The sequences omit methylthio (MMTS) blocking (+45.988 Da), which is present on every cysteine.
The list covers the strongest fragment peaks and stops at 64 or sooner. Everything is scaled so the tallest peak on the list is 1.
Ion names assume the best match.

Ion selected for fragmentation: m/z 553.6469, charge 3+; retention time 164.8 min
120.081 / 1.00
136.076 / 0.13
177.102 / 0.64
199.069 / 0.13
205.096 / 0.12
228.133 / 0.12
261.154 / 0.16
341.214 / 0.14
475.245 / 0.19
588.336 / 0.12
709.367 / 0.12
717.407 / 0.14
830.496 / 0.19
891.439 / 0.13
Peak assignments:
120.081,imm(F)
177.102,a2
205.096,b2
228.133,NL internal
261.154,y3
717.407,y7
830.496,y8
Leading candidate: GFNLLFHLETILGGK
Assignment confidence: fairly confident
Mods: none
Chemical formula: C79H123N19O20
Precursor mass error: -0.2 ppm
Backbone bonds with an ion: 4 of 14
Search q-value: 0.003
From protein: Leucine aminopeptidase 2 (LAP2, Q10740)
Residues: 432-446
Taxon: Saccharomyces cerevisiae
Neutral mass: 1657.919 Da
Order not shown by the fragments: G1-F2, N3-H7, E9-L12, G13-K15

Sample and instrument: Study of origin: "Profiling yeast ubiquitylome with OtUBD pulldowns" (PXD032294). Species sampled: Saccharomyces cerevisiae. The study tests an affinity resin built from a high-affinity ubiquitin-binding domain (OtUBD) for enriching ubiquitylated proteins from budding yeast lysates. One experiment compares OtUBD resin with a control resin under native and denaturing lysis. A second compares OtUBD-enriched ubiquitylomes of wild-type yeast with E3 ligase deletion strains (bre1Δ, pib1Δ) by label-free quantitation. Recorded for this sample: material: whole cell lysate, affinity pulldown eluate; medium: YPD; time: mid-exponential phase. The protease here was trypsin. Mass spectrometer used: Q Exactive.